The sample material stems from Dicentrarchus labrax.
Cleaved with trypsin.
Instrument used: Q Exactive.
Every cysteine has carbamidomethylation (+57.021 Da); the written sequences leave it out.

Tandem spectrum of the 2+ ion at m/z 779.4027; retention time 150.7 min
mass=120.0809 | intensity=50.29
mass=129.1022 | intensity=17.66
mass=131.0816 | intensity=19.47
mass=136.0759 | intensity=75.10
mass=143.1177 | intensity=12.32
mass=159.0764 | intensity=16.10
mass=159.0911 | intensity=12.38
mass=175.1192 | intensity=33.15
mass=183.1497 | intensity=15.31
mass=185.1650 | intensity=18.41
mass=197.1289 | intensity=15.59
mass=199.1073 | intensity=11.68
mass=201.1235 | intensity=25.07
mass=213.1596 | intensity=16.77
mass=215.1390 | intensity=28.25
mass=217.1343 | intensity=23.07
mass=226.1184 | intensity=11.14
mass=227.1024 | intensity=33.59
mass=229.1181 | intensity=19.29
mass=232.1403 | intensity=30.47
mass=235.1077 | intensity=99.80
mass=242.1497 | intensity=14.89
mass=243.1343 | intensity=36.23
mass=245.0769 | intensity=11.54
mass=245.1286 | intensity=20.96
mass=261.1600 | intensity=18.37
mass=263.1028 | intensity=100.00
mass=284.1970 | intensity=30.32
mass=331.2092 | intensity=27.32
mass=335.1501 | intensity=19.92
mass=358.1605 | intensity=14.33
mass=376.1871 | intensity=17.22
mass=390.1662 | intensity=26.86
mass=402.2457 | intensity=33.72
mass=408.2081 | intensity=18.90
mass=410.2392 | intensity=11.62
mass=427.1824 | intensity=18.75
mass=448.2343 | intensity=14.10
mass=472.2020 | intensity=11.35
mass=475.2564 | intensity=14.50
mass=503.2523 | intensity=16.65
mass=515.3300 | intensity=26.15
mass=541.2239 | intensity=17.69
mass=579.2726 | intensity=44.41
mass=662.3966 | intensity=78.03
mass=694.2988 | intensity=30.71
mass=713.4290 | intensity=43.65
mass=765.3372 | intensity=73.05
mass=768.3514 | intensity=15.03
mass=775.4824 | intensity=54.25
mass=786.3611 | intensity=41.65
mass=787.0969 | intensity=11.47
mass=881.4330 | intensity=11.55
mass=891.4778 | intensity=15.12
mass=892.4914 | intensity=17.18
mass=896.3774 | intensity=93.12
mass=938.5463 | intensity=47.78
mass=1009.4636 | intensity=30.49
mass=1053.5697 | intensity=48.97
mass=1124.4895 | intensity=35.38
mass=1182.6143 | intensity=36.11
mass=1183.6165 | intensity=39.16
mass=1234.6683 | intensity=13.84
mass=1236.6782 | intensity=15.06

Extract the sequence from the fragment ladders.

The precursor ion (m/z 779.4027, charge 2+) has a neutral mass of 1556.791 Da.

y series, reading in from the C-terminus, initial value water plus a proton (19.018):
y1 175.1192: +156.1014 = R
y2 232.1403: +57.0211 = G
y3 331.2092: +99.0689 = V
y4 402.2457: +71.0365 = A
y5 515.3300: +113.0843 = L/I
y6 662.3966: +147.0666 = F
y7 775.4824: +113.0858 = L/I
y8 938.5463: +163.0639 = Y
y9 1053.5697: +115.0234 = D
y10 1182.6143: +129.0446 = E
Final y -> MH+: 375.18 = a gap of unknown composition

Beginning at a proton (1.007), read the b ions from the N-terminus:
b2 263.1028: +262.0955 = a gap that fits D + F, or M + M (order open)
b3 376.1871: +113.0843 = L/I

Reading, N- to C-terminus: <262.0955>LEDYLFLAVGR (unresolved stretches are given as masses). I and L are not distinguished.

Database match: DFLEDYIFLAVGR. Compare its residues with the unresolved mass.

The gap of 262.0955 is DF, calculated 262.095.
Peptide mass: 1556.787 Da (calculated).

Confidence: 99%
Peaks accounted for:
mz,ion
120.0809,immonium F
136.0759,immonium Y
175.1192,y1
232.1403,y2
235.1077,a2
263.1028,b2
284.1970,int LAV
331.2092,y3
358.1605,int LED
376.1871,b3
402.2457,y4
515.3300,y5
662.3966,y6
775.4824,y7
938.5463,y8
1053.5697,y9
1182.6143,y10
1183.6165,y10 M+1
Likely co-fragmented peptide: QEDVSVQLEALDIMADMLCR (3+, m/z 779.37): y2 335.1501, y3 448.2343, b4 472.2020, y4 579.2726, y5 694.2988, y6 765.3372, b7 786.3611, y7 896.3774, y8 1009.4636, y9 1124.4895